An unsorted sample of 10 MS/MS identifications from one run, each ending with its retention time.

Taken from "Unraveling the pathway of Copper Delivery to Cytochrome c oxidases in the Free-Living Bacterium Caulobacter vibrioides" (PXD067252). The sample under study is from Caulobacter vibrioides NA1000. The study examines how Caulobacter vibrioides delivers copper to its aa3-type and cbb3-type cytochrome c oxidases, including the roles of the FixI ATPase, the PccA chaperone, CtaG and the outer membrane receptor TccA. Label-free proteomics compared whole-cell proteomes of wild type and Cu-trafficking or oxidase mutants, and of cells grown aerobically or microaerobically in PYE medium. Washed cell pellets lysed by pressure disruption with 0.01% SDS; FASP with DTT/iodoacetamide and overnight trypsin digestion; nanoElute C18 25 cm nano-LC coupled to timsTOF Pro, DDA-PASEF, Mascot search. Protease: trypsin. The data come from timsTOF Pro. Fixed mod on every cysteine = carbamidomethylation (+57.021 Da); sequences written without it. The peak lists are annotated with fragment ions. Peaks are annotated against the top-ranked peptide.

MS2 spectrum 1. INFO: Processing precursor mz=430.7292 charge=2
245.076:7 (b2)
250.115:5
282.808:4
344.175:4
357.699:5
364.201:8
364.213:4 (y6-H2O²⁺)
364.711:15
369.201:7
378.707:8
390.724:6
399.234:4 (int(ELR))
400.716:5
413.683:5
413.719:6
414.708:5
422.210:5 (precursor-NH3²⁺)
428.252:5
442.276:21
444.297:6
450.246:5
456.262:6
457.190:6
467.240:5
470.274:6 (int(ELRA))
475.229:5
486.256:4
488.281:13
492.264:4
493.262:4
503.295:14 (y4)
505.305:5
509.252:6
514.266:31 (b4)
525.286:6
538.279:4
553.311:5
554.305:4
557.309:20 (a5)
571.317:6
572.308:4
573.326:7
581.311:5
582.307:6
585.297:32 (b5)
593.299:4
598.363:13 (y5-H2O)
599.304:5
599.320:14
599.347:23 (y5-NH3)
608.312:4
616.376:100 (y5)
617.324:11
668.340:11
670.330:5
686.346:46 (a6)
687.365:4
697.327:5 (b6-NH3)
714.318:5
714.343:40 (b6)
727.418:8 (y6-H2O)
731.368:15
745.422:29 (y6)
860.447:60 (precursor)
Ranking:
* DELRAEK, 99%
Elution time: 11.9 minutes

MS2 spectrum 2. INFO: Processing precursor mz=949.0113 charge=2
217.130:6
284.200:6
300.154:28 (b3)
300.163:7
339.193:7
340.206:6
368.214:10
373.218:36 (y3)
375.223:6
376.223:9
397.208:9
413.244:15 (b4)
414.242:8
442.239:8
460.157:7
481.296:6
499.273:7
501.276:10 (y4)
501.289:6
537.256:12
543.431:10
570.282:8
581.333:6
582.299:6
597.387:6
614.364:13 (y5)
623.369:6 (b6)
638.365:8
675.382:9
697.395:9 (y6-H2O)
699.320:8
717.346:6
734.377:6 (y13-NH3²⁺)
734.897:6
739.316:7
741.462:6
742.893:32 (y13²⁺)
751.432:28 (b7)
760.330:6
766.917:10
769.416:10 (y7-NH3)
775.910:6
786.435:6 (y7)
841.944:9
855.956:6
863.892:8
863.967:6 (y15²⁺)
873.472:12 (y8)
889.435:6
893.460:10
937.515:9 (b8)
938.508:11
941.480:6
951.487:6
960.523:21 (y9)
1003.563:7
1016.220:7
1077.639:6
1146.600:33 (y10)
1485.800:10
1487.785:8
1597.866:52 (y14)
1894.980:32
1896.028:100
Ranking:
* GIELPLQWSSATLQPTR, 99%
Elution time: 44.6 minutes

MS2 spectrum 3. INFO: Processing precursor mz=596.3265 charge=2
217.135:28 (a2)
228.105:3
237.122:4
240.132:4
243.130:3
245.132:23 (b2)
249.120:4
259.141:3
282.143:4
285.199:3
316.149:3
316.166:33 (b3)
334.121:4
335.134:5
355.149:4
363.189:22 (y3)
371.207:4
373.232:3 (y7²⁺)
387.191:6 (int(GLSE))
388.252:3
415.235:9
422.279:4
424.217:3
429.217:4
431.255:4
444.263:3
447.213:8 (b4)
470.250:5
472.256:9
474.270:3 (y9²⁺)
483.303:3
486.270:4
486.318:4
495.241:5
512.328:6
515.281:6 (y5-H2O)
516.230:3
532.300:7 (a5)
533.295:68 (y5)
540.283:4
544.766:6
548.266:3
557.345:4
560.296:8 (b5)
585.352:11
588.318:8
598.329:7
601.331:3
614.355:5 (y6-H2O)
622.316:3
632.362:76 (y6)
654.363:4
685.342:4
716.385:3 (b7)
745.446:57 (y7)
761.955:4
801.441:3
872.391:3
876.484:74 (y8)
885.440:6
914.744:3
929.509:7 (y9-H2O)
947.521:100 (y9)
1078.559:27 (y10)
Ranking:
* LMAMLVGLSEK, 99%
Elution time: 40.6 minutes

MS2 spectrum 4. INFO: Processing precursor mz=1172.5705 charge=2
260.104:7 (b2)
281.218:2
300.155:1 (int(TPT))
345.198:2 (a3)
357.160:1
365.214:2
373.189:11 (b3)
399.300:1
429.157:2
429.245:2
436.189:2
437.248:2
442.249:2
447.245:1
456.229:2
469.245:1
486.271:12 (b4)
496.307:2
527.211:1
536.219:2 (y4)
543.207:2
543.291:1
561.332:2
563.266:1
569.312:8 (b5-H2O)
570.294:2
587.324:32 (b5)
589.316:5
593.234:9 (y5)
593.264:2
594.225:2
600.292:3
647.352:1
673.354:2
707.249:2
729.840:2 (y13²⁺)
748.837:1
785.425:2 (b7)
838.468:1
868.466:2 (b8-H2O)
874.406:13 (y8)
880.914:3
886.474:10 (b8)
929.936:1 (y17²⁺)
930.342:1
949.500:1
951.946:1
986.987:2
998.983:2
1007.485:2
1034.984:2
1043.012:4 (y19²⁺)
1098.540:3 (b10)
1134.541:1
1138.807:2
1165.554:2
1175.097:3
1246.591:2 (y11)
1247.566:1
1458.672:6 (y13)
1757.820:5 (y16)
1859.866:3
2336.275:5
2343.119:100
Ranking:
* CVLITPTTPDPQFPAIGMDDR, 99%
Elution time: 42.8 minutes

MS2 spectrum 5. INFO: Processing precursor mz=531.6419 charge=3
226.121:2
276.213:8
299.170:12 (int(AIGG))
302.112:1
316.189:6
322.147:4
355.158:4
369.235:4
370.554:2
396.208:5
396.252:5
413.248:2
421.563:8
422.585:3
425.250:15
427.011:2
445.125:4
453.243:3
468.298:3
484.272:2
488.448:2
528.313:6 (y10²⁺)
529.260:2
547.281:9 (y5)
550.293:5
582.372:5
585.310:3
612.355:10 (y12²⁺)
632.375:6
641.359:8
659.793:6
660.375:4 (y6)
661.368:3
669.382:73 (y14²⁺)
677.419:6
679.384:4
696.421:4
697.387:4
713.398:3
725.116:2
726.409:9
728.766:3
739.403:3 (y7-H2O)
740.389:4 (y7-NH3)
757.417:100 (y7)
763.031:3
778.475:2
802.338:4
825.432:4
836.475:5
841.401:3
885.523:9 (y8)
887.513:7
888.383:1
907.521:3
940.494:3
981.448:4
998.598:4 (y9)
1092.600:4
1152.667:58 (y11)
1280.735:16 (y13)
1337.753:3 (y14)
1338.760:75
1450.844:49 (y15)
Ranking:
* AAIGGAPGLKPITAEAR, 99%
Elution time: 30.4 minutes

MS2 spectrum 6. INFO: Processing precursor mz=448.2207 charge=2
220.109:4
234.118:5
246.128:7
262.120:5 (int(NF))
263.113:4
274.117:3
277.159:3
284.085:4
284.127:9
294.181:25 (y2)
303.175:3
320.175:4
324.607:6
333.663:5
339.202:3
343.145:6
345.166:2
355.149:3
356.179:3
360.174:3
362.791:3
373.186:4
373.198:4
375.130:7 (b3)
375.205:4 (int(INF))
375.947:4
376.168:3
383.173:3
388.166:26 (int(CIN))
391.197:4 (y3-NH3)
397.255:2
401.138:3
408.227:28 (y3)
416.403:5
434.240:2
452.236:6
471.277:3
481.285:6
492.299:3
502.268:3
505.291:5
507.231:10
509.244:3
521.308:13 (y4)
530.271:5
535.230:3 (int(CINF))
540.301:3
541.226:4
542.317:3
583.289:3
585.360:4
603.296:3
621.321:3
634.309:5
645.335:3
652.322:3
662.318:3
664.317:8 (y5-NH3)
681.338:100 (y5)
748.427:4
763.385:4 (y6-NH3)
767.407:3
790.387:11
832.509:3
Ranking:
* DVCINFK, 95%
Elution time: 31.2 minutes

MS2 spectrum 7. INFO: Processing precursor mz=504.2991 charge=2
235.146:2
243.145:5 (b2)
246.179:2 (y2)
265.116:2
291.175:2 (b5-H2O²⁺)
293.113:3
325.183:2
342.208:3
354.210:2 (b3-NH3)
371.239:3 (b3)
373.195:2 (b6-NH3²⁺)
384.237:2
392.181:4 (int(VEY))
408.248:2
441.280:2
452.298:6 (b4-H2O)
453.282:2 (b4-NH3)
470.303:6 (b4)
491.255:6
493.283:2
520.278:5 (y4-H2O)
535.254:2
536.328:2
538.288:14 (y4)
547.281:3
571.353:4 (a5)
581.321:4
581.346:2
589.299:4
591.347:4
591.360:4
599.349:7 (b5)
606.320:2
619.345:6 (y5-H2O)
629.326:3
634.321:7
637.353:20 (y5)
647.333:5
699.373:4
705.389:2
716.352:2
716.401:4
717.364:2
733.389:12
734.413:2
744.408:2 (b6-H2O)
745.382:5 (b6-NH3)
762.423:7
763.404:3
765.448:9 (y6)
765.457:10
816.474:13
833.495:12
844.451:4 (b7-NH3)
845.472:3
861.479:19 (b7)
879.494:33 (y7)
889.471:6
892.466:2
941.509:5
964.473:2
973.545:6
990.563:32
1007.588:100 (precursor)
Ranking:
* KNKVEYVK, 99%
Elution time: 11.9 minutes

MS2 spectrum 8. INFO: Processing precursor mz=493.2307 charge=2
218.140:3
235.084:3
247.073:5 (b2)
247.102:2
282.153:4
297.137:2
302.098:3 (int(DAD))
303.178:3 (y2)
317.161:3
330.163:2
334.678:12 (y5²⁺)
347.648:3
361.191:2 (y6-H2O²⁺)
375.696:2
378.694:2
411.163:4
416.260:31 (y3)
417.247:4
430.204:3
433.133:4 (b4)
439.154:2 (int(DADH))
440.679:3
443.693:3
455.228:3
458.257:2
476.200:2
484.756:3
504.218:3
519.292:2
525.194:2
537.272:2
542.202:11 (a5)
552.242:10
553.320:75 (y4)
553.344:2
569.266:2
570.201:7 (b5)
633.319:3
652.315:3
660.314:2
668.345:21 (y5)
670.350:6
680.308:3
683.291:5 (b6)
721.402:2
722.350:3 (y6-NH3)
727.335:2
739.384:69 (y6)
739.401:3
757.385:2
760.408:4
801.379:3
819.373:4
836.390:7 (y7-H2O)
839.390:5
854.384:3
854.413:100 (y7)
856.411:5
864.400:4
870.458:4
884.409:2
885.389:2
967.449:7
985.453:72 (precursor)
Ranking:
* MDADHLQR, 99%
Elution time: 15.4 minutes

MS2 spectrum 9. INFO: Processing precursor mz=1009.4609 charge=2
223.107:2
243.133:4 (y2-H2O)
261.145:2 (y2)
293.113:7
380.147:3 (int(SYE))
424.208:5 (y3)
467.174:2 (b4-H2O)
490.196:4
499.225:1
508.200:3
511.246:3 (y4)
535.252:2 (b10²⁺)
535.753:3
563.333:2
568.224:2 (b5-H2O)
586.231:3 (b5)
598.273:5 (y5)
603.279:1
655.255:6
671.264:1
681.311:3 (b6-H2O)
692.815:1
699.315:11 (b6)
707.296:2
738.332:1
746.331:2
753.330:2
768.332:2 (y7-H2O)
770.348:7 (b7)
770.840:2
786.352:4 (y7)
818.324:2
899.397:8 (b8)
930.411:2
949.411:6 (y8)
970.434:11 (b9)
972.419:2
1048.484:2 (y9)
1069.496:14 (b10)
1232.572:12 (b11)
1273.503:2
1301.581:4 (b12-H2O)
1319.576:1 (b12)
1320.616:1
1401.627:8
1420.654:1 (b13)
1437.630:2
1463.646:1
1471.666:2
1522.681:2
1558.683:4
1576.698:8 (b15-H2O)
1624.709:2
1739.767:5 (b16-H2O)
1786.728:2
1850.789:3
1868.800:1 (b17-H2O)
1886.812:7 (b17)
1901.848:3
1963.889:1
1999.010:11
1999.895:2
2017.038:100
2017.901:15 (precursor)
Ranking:
* TMDHTLAEAVYSTSSYEI, 99%
Elution time: 40.6 minutes

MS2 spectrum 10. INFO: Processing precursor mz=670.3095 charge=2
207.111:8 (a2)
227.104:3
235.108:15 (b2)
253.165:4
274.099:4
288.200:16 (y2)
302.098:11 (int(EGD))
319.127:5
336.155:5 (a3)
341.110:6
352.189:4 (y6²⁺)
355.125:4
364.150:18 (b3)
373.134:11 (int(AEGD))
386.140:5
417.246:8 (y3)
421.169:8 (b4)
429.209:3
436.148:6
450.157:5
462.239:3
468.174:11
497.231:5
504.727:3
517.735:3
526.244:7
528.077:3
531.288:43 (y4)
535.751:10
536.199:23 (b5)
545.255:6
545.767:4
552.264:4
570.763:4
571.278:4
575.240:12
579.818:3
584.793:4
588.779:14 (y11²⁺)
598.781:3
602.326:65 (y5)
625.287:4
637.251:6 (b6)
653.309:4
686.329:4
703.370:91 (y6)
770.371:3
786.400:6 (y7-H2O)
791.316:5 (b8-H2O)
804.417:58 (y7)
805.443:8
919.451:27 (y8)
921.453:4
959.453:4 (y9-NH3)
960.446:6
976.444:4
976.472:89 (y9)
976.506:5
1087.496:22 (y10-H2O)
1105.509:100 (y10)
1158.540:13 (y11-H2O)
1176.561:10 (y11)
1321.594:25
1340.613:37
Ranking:
* YAEGDTTANELR, 99%
Elution time: 20.8 minutes